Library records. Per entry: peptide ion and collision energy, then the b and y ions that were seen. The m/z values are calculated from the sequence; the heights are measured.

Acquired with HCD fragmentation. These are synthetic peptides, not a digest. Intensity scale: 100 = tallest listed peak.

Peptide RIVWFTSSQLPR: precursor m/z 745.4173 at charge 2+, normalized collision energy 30
175.119 , 28 = y1
270.192 , 9 = b2
272.172 , 48 = y2
369.261 , 17 = b3
385.256 , 16 = y3
555.340 , 8 = b4
609.835 , 4 = b10++
687.378 , 21 = y6
702.409 , 18 = b5
788.426 , 30 = y7
803.456 , 16 = b6
890.488 , 5 = b7
935.495 , 41 = y8
977.520 , 15 = b8
1105.579 , 58 = b9
1121.574 , 39 = y9
1218.663 , 100 = b10
1220.642 , 39 = y10
1315.716 , 16 = b11
1333.726 , 77 = y11

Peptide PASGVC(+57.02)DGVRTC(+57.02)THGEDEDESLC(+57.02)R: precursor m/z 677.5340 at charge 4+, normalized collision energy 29
169.097 , 33 = b2
175.119 , 4 = y1
256.129 , 8 = b3
313.151 , 2 = b4
335.150 , 3 = y2
412.219 , 3 = b5
448.234 , 2 = y3
519.230 , 3 = b15+++
535.266 , 9 = y4
562.244 , 7 = b16+++
600.586 , 4 = b17+++
605.238 , 2 = y10++
630.777 , 1 = b12++
643.600 , 4 = b18+++
664.308 , 10 = y5
674.286 , 31 = y17+++
681.943 , 7 = b19+++
687.277 , 7 = b7
724.291 , 1 = y12++
724.957 , 3 = b20+++
744.298 , 1 = b8
749.830 , 3 = b14++
753.967 , 1 = b21+++
765.972 , 9 = y19+++
779.335 , 7 = y6
798.995 , 4 = y20+++
818.002 , 18 = y21+++
843.367 , 1 = b9
847.013 , 100 = y22+++
870.692 , 57 = y23+++
908.378 , 6 = y7
1010.926 , 5 = y17++
1022.410 , 1 = b19++
1023.405 , 6 = y8
1068.439 , 2 = y18++
1148.455 , 4 = y19++
1152.447 , 2 = y9
1209.469 , 9 = y10

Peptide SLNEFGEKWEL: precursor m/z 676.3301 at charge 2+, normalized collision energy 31
132.102 , 71 = y1
201.123 , 92 = b2
315.166 , 87 = b3
444.209 , 61 = b4
575.319 , 61 = y4
648.299 , 57 = b6
761.383 , 100 = y6
777.341 , 87 = b7
908.451 , 96 = y7
1151.537 , 64 = y9

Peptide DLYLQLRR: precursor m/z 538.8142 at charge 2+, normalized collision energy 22
175.119 , 17 = y1
229.118 , 5 = b2
343.227 , 1 = y5++
392.182 , 6 = b3
424.759 , 5 = y6++
481.301 , 100 = y7++
505.266 , 1 = b4
902.509 , 15 = b7

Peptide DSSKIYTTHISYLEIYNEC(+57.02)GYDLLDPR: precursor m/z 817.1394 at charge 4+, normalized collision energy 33
175.119 , 5 = y1
203.066 , 1 = b2
272.172 , 100 = y2
387.199 , 4 = y3
418.193 , 2 = b4
500.283 , 4 = y4
517.251 , 4 = b9++
531.277 , 3 = b5
554.758 , 1 = y9++
573.793 , 2 = b10++
613.367 , 6 = y5
617.309 , 4 = b11++
694.341 , 2 = b6
698.841 , 5 = b12++
720.016 , 1 = b18+++
728.394 , 12 = y6
755.383 , 7 = b13++
819.904 , 28 = b14++
876.446 , 10 = b15++
891.457 , 3 = y7
896.436 , 1 = b8
948.479 , 11 = y8
957.978 , 3 = b16++
1014.999 , 2 = b17++
1033.495 , 1 = b9
1079.521 , 2 = b18++
1108.509 , 6 = y9
1146.579 , 2 = b10
1233.611 , 1 = b11
1237.552 , 1 = y10
1327.092 , 1 = b22++
1351.595 , 1 = y11
1396.674 , 1 = b12
1509.758 , 1 = b13
1638.801 , 2 = b14

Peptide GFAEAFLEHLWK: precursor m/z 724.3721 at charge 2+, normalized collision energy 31
147.113 , 85 = y1
205.097 , 69 = b2
276.134 , 50 = b3
333.192 , 60 = y2
405.177 , 13 = b4
446.276 , 27 = y3
476.214 , 10 = b5
522.287 , 12 = y8++
583.335 , 42 = y4
586.809 , 12 = y9++
622.327 , 29 = y10++
712.378 , 28 = y5
825.462 , 49 = y6
972.530 , 100 = y7
1002.468 , 11 = b9
1043.567 , 75 = y8
1115.552 , 16 = b10
1172.610 , 39 = y9
1243.647 , 32 = y10